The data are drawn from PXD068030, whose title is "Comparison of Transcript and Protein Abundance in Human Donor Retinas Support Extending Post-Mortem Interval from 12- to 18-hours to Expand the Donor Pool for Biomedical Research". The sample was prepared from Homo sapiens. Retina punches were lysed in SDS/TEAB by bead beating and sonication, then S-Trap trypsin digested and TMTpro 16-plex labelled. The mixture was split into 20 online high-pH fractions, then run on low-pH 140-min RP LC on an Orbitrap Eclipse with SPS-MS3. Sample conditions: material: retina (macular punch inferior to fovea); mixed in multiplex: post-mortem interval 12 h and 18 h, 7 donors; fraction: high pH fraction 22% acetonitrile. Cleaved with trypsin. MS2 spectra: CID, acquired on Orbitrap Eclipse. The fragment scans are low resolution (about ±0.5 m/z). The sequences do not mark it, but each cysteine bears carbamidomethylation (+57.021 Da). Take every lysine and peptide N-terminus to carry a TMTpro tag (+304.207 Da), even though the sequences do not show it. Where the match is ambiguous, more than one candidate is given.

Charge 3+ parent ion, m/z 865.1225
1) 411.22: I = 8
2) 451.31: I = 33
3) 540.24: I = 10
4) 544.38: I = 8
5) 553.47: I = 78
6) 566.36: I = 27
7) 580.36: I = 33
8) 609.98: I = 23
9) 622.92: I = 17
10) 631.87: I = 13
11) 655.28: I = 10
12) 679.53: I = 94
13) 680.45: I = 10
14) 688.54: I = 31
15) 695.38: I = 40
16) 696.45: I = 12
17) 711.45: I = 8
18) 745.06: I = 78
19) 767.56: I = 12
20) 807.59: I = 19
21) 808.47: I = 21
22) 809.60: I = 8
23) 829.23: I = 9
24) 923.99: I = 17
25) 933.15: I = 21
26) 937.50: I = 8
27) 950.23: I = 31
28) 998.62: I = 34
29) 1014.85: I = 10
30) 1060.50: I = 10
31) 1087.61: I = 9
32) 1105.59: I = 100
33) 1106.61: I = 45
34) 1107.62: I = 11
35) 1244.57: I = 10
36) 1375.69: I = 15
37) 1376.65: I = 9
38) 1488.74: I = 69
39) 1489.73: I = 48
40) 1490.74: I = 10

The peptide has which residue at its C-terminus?
It is lysine (K).

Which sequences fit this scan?
PWLEDDDSLLPAEIEDK [99%]

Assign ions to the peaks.
451.31 [y1], 553.47 [y7^2], 566.36 [y2], 609.98 [y8^2], 622.92 [b8-H2O^2], 631.87 [b8^2], 679.53 [b9-H2O^2], 688.54 [b9^2], 695.38 [y3], 696.45 [y3 M+1], 745.06 [b10^2], 767.56 [y11^2], 808.47 [y4], 809.60 [y4 M+1], 829.23 [b12^2], 937.50 [y5], 950.23 [b14^2], 1014.85 [b15^2], 1060.50 [b6], 1087.61 [y7-H2O or y16-H2O^2], 1105.59 [y7], 1106.61 [y7 M+1], 1244.57 [b8-H2O], 1375.69 [b9], 1376.65 [b9 M+1], 1488.74 [b10], 1489.73 [b10 M+1]

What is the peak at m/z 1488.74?
At m/z 1488.74: b10, corresponding to the first 10 residues (PWLEDDDSLL), charge 1+.